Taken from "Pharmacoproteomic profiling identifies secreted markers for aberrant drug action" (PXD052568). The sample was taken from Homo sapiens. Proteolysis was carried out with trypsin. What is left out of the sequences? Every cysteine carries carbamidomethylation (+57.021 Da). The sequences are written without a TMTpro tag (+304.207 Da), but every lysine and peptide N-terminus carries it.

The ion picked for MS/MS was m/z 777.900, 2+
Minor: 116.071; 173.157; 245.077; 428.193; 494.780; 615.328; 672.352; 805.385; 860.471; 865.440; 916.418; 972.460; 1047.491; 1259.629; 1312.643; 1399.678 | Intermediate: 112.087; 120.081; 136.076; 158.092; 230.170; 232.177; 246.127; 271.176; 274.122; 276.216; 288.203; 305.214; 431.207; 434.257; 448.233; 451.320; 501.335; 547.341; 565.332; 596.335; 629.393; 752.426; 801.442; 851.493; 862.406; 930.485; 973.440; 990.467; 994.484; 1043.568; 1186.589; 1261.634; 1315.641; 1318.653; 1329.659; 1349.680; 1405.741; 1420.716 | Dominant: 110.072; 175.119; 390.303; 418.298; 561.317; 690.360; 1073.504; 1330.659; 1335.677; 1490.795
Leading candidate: LM[+15.9949]QGDEICLR, probability 0.99
PTMs: oxidation on M2; Molecular formula: C58[13C]7H112N16[15N]2O21S2; Monoisotopic mass: 1553.7866 Da; Matched intensity: 48%; Bonds covered: 9 of 9; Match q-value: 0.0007; Source protein: Regulator of nonsense transcripts 1 (UPF1, Q92900); Location: 367-376; Protein's organism: Homo sapiens; Neutral mass: 1553.785 Da; Order not fixed by the main ion series: none
Explained peaks: 175.119 -> y1 +R, 288.203 -> y2 +L, 448.233 -> y3 +C, 561.317 -> y4 +I, 690.360 -> y5 +E, 805.385 -> y6 +D, 862.406 -> y7 +G, 990.467 -> y8 +Q, 418.298 -> b1 +L, 565.332 -> b2 +M[+15.9949], 865.440 -> b5 +QGD, 994.484 -> b6 +E, 158.092 -> y1-NH3, 271.176 -> y2-NH3, 431.207 -> y3-NH3, 672.352 -> y5-H2O, 972.460 -> y8-H2O, 973.440 -> y8-NH3, 1073.504 -> y9-CH4SO, 501.335 -> b2-CH4SO, 629.393 -> b3-CH4SO, 801.442 -> b5-CH4SO, 930.485 -> b6-CH4SO, 1043.568 -> b7-CH4SO, 390.303 -> a1, 112.087 -> imm. R-NH3, 305.214 -> whole tag